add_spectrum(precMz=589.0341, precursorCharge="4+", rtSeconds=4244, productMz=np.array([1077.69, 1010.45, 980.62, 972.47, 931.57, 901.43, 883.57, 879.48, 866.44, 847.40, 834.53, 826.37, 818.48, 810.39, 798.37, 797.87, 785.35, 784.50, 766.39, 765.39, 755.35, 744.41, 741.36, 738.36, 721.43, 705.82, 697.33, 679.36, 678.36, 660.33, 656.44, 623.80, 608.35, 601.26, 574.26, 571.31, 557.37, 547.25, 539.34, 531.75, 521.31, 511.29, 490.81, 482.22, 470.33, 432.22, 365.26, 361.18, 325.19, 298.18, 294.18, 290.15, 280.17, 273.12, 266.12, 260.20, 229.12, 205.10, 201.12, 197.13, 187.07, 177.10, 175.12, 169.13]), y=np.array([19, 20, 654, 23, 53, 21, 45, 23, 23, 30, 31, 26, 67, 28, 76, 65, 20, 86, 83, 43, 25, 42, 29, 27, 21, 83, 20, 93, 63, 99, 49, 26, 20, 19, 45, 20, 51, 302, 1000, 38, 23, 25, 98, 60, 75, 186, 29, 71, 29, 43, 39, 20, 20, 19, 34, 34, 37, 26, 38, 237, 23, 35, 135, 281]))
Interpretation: SPHQGFMPGAHVFSGGVLDAADR
Match confidence: 0.99
Molecular formula: C103H153N31O31S
Theoretical neutral mass: 2352.1069 Da
Bond coverage: 11 of 22
From protein: Acyl-coenzyme A diphosphatase NUDT19 (NUDT19, A8MXV4)
Organism: Homo sapiens
Order taken from the database: S1-A10, S14-G16
Peak annotations:
  175.12 y_1
  290.15 y_2
  361.18 y_3
  432.22 y_4
  547.25 y_5
  660.33 y_6
  1010.45 b_10
  574.26 b_11 2+
  623.80 b_12 2+
  697.33 b_13 2+
  797.87 b_16 2+
  847.40 b_17 2+
  273.12 y_2-NH3
  266.12 int. GAH
  798.37 b_16 2+ 13C
Likely co-fragmented peptide: VPPVQVSPLIK, charge 2, m/z 588.87; its peaks: b_2 197.13, y_2 260.20, b_3 294.18, y_4 470.33, b_5 521.31, y_5 557.37, y_6 656.44, y_7 784.50, y_8 883.57, y_9 980.62

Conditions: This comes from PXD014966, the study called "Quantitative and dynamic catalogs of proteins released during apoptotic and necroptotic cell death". Biological source: Homo sapiens. Recorded for this sample: time: 7 h; method: label-free. Digestion protease: trypsin. The fragmentation method was HCD.